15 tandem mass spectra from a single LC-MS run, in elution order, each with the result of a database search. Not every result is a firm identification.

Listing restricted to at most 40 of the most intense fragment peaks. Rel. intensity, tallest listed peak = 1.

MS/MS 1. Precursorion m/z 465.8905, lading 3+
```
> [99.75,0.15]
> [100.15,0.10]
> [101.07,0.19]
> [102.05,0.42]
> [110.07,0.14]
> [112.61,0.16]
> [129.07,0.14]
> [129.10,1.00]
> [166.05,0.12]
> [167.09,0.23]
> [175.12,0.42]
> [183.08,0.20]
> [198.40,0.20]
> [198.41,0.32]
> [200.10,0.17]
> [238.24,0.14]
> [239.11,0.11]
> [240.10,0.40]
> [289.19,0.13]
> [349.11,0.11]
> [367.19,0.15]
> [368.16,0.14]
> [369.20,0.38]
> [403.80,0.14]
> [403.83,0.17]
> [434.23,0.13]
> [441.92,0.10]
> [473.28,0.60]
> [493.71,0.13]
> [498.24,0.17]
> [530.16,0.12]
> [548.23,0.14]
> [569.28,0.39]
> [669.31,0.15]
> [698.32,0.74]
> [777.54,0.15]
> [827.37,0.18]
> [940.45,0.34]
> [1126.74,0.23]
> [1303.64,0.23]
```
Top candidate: AQQQIEEAEH[Carbamidomethyl]R, probability 0.75
Peak annotations: 175.12 is y1; 369.20 is y2; 498.24 is y3; 569.28 is y4; 698.32 is y5; 940.45 is y7; 200.10 is b2; 183.08 is b2-17; 101.07 is Imm-Q; 102.05 is Imm-E; 110.07 is Imm-H

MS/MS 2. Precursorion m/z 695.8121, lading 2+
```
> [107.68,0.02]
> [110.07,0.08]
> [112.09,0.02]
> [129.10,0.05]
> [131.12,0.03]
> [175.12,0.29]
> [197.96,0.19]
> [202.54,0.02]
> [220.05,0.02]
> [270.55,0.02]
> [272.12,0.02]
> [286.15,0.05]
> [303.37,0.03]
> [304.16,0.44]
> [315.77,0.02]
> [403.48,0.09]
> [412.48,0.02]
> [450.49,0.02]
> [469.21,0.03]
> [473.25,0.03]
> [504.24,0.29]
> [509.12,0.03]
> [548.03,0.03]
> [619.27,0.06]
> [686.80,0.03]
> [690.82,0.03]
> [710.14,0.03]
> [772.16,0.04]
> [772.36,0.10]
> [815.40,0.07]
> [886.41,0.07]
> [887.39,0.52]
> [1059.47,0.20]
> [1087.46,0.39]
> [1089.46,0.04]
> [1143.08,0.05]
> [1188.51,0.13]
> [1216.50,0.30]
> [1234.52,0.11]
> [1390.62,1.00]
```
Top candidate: not identified

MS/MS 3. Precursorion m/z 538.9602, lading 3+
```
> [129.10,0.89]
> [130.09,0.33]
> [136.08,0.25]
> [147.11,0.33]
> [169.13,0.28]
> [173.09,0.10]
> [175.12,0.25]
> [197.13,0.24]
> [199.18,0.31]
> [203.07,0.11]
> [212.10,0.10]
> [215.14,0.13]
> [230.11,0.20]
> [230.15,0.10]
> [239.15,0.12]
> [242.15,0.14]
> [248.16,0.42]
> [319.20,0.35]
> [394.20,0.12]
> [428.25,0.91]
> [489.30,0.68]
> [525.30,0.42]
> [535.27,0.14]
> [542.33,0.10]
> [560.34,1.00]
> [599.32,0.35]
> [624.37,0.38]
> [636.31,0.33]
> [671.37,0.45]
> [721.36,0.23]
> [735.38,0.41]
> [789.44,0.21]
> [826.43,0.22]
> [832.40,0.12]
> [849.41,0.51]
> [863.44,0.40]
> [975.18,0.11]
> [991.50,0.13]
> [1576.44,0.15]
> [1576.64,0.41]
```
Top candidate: KVEAPVSDTQAGLATK, probability 0.99
Peak annotations: 147.11 is y1; 248.16 is y2; 319.20 is y3; 489.30 is y5; 560.34 is y6; 789.44 is y8; 991.50 is y10; 428.25 is b4; 525.30 is b5; 624.37 is b6; 826.43 is b8; 129.10 is y1-18; 130.09 is y1-17; 230.15 is y2-18; 542.33 is y6-18; 671.37 is y7-17; 735.38 is y15-17(2+); 169.13 is internal PV-28; 173.09 is internal AT; 197.13 is internal PV; 203.07 is internal SD; 212.10 is internal TQ-18; 230.11 is internal TQ; 242.15 is internal AGL

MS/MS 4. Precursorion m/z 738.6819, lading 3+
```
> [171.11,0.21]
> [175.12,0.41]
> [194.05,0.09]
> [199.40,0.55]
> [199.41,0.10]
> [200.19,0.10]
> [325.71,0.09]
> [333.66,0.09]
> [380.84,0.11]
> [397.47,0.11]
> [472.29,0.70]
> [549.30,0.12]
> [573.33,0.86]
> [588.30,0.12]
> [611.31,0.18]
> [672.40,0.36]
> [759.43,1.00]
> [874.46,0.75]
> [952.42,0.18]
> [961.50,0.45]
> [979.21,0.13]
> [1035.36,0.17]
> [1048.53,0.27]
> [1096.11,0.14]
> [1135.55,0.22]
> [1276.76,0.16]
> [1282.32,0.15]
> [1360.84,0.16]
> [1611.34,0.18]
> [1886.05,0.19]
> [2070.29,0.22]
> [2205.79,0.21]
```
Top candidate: GLGQTDHNQQSSSN[Deamidated]SVTPSIR, probability 0.99
Peak annotations: 175.12 is y1; 472.29 is y4; 573.33 is y5; 672.40 is y6; 759.43 is y7; 874.46 is y8; 961.50 is y9; 1048.53 is y10; 1135.55 is y11; 171.11 is b2

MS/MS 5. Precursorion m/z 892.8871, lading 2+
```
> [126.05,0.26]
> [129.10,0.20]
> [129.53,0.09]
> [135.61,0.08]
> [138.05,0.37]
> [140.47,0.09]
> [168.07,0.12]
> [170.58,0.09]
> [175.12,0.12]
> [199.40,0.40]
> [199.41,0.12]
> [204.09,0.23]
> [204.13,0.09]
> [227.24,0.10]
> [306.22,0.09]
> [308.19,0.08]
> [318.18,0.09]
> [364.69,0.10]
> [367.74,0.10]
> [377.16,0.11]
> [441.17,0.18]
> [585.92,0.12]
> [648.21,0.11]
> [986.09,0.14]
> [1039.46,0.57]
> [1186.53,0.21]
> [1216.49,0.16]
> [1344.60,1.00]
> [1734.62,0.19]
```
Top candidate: DSTHGTFPGEVSTENGK with a sodium ion in place of a proton (+21.982 Da); the site is not settled, probability 0.40
Peak annotations: 204.13 is y2; 318.18 is y3; 1039.46 is y10; 1186.53 is y11; 1344.60 is y13; 441.17 is b4; 129.10 is y1-18

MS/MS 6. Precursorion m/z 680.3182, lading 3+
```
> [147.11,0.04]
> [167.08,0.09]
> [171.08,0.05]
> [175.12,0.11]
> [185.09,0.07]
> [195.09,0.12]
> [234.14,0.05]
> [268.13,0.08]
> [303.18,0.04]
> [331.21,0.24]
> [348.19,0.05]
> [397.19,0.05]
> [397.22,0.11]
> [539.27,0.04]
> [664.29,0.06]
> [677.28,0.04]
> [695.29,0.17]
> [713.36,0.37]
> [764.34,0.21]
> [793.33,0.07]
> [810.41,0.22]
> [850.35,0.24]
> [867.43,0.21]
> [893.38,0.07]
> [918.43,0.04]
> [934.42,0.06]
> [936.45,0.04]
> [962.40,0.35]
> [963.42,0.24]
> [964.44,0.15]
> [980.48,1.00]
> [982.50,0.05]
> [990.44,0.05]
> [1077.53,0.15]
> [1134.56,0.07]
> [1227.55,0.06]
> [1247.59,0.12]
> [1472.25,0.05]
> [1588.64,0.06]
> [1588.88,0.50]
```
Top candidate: GHP[Oxidation]GWSGPP[Oxidation]GPP[Oxidation]GPP[Oxidation]GPDGVR, probability 0.65
Peak annotations: 175.12 is y1; 331.21 is y3; 713.36 is y7; 810.41 is y8; 867.43 is y9; 980.48 is y10; 1077.53 is y11; 539.27 is y11(2+); 1134.56 is y12; 1247.59 is y13; 195.09 is b2; 695.29 is b7; 962.40 is b10; 677.28 is b7-18; 934.42 is a10; 171.08 is internal P[Oxidation]G; 268.13 is internal GPP[Oxidation]

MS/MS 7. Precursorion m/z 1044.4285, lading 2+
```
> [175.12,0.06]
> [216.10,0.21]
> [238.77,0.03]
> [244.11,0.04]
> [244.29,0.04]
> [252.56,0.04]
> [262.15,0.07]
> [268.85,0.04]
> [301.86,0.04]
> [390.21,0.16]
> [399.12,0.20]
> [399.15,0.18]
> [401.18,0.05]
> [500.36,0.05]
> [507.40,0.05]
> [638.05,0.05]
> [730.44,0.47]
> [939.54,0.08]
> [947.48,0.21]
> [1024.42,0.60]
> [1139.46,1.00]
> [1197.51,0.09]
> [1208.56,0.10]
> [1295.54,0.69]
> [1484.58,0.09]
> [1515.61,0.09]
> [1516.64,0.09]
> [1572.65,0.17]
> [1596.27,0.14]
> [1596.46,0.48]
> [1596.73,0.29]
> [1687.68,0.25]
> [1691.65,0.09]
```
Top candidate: NTNAN[Deamidated]GGYGVDGGC[Carbamidomethyl]C[Carbamidomethyl]SIQSR, probability 0.90
Peak annotations: 175.12 is y1; 262.15 is y2; 390.21 is y3; 1024.42 is y9; 1139.46 is y10; 1295.54 is y12; 1515.61 is y14; 1572.65 is y15; 1687.68 is y16; 216.10 is b2; 401.18 is b4

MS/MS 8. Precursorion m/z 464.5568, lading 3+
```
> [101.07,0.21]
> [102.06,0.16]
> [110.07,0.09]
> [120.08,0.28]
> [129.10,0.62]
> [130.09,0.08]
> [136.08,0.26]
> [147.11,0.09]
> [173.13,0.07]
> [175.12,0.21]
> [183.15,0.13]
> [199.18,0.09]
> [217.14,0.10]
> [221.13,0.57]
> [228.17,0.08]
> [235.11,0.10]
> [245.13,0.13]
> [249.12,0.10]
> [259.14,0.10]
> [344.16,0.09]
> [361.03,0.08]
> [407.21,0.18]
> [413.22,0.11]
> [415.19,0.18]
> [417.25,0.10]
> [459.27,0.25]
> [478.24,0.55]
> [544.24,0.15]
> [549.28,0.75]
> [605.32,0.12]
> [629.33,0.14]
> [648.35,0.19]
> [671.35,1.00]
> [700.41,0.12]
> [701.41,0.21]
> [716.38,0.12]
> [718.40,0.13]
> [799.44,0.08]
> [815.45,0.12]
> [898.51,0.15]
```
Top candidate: [Carbamidomethyl]-ATNAEAEVAAMTR, probability 0.70
Peak annotations: 175.12 is y1; 407.21 is y3; 478.24 is y4; 549.28 is y5; 648.35 is y6; 344.16 is b3; 415.19 is b4; 544.24 is b5; 259.14 is y2-17; 101.07 is a1; 102.06 is Imm-E

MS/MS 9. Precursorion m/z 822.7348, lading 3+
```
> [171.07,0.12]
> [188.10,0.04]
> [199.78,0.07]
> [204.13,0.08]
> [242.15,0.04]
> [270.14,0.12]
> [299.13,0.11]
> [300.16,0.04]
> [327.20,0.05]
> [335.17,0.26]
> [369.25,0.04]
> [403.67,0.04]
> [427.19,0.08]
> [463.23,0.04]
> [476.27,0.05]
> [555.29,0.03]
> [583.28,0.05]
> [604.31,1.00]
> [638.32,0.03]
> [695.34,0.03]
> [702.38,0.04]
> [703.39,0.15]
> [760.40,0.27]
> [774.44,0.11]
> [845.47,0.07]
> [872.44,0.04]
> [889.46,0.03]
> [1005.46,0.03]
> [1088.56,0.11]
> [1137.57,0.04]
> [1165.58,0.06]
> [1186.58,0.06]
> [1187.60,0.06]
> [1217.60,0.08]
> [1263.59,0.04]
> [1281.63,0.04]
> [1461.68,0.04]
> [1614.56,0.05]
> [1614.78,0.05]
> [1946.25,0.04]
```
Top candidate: TGPVGSP[Oxidation]GPP[Oxidation]GSLGSP[Oxidation]GQQGVP[Oxidation]GVMGK, probability 0.30
Peak annotations: 204.13 is y2; 335.17 is y3; 604.31 is y6; 760.40 is y8; 1186.58 is y12; 1005.46 is b12-18; 171.07 is internal P[Oxidation]G; 270.14 is internal GVP[Oxidation]; 299.13 is internal P[Oxidation]GQ; 427.19 is internal P[Oxidation]GQQ; 583.28 is internal P[Oxidation]GQQGV

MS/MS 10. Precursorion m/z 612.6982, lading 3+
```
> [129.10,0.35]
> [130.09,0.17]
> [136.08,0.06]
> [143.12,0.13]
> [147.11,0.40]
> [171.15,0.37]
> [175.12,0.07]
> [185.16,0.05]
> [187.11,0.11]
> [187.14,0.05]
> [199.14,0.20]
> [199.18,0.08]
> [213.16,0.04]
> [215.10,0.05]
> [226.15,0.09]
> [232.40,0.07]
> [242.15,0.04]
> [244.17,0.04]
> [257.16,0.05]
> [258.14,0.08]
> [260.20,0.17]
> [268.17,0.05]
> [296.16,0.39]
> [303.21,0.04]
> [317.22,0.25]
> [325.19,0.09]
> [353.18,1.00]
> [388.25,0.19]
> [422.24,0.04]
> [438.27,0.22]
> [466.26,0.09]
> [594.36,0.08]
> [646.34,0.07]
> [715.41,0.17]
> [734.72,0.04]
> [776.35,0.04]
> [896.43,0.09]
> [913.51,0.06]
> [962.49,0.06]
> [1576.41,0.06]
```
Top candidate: VVIIQSGPKPTPPVFQK with an M+1 precursor, probability 0.90
Peak annotations: 147.11 is y1; 422.24 is y3; 715.41 is y6; 913.51 is y8; 199.14 is b2; 129.10 is y1-18; 130.09 is y1-17; 257.16 is y2-18; 258.14 is y2-17; 171.15 is a2; 296.16 is internal PTP

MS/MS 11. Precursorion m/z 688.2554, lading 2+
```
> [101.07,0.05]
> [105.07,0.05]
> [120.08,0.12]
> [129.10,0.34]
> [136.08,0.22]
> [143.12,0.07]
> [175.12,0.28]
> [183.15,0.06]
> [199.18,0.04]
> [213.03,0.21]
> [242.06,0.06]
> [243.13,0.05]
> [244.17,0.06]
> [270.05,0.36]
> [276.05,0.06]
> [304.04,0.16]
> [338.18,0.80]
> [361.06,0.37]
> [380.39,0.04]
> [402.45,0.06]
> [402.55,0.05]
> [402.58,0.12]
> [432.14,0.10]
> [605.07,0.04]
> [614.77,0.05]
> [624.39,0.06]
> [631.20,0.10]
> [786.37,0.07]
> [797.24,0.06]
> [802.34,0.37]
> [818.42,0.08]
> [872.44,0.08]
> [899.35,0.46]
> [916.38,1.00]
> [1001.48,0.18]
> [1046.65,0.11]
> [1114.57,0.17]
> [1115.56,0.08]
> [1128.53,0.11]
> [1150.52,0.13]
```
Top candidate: C[Pyro-carbamidomethyl]C[Carbamidomethyl]GVNGYEDYR, probability 0.90
Peak annotations: 175.12 is y1; 338.18 is y2; 802.34 is y6; 916.38 is y7; 304.04 is b2; 361.06 is b3; 631.20 is b6; 899.35 is y7-17; 276.05 is a2; 136.08 is Imm-Y

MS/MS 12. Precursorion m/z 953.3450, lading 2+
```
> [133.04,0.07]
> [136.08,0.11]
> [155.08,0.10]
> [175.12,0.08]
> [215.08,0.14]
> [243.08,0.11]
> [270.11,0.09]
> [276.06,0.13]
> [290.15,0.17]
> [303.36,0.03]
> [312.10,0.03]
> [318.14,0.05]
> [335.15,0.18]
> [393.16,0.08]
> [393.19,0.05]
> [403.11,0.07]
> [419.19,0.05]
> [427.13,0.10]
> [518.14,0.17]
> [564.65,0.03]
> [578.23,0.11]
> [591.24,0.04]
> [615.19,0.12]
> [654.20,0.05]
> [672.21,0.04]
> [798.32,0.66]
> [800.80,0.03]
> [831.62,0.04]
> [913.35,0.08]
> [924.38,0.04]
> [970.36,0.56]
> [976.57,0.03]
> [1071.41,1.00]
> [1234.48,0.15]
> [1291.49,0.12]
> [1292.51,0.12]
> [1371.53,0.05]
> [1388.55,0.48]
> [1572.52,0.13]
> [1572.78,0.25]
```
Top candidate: C[Pyro-carbamidomethyl]VC[Carbamidomethyl]DPGYTGDGYNEC[Carbamidomethyl]R, probability 0.75
Peak annotations: 175.12 is y1; 335.15 is y2; 578.23 is y4; 798.32 is y6; 913.35 is y7; 970.36 is y8; 1071.41 is y9; 1234.48 is y10; 1291.49 is y11; 1388.55 is y12; 243.08 is b2; 403.11 is b3; 518.14 is b4; 615.19 is b5; 672.21 is b6; 1371.53 is y12-17; 654.20 is b6-18; 215.08 is a2; 155.08 is internal PG; 270.11 is internal DPG; 276.06 is internal C[Carbamidomethyl]D; 318.14 is internal PGY; 419.19 is internal PGYT; 591.24 is internal PGYTGD; 133.04 is Imm-C(cam); 136.08 is Imm-Y

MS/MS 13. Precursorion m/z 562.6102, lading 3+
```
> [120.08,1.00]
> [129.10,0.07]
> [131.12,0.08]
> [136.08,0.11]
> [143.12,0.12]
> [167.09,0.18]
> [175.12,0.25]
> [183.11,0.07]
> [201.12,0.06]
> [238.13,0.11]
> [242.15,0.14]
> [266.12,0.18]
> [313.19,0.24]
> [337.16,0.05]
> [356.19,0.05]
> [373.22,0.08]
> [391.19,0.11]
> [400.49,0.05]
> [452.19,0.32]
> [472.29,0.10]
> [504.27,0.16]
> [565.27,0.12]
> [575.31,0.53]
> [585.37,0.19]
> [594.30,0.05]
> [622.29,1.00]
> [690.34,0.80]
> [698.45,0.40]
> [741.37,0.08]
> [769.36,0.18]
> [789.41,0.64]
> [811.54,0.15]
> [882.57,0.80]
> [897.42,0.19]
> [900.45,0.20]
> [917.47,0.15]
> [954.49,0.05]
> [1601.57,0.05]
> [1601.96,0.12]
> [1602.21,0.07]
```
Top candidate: H[Carbamidomethyl]AADLGFQVDALSER, probability 0.40 or [Carbamidomethyl]-HAADLGFQVDALSER, probability 0.30
The doubt is over which residue is modified.
Peak annotations (first sequence): 175.12 is y1; 391.19 is y3; 504.27 is y4; 575.31 is y5; 690.34 is y6; 789.41 is y7; 917.47 is y8; 266.12 is b2; 337.16 is b3; 452.19 is b4; 565.27 is b5; 622.29 is b6; 769.36 is b7; 897.42 is b8; 900.45 is y8-17; 167.09 is a1; 238.13 is a2; 594.30 is a6; 741.37 is a7; 183.11 is internal LS-18; 201.12 is internal LS; 120.08 is Imm-F

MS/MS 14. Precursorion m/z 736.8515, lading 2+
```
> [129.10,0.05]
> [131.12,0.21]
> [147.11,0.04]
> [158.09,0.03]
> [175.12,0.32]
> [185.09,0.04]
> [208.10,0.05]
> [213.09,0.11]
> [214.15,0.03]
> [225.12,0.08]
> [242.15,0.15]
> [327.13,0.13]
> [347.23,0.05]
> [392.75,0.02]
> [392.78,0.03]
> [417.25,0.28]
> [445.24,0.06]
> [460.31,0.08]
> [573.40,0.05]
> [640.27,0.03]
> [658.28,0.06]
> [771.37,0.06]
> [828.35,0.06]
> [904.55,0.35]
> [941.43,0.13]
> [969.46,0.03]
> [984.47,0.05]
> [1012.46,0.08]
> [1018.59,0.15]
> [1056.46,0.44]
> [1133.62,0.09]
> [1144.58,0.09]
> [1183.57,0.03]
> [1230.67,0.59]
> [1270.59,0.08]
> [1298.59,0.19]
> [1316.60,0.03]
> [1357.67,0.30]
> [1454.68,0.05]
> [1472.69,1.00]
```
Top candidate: no peptide assigned

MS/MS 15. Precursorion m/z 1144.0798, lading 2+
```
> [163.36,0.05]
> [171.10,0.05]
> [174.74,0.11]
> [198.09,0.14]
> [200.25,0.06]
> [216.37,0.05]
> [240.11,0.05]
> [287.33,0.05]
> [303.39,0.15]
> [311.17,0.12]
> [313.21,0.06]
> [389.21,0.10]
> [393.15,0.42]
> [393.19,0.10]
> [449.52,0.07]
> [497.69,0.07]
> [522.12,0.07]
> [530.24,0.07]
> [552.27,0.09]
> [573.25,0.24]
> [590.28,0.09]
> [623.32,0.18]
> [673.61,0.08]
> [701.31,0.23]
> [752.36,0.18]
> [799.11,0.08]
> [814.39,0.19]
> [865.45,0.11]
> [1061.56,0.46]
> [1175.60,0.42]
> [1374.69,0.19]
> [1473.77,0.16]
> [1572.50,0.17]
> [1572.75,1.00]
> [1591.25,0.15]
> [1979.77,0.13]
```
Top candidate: [Carbamidomethyl]-GTLEDQIVQANPVLEAYGNAK, probability 0.70
Peak annotations: 389.21 is y4; 552.27 is y5; 623.32 is y6; 752.36 is y7; 865.45 is y8; 1061.56 is y10; 1175.60 is y11; 1374.69 is y13; 1473.77 is y14; 573.25 is b5; 701.31 is b6; 814.39 is b7; 198.09 is b2-18; 311.17 is b3-18

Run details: Taxonomy: Schistosoma mansoni. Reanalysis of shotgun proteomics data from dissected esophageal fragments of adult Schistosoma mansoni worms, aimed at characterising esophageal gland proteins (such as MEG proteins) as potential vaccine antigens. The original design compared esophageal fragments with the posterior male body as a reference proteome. Experimental condition: material: esophageal fragment of adult worm; time: adult, 45 days after mouse infection. Proteolysis was carried out with trypsin. Analysis was carried out on Q Exactive HF.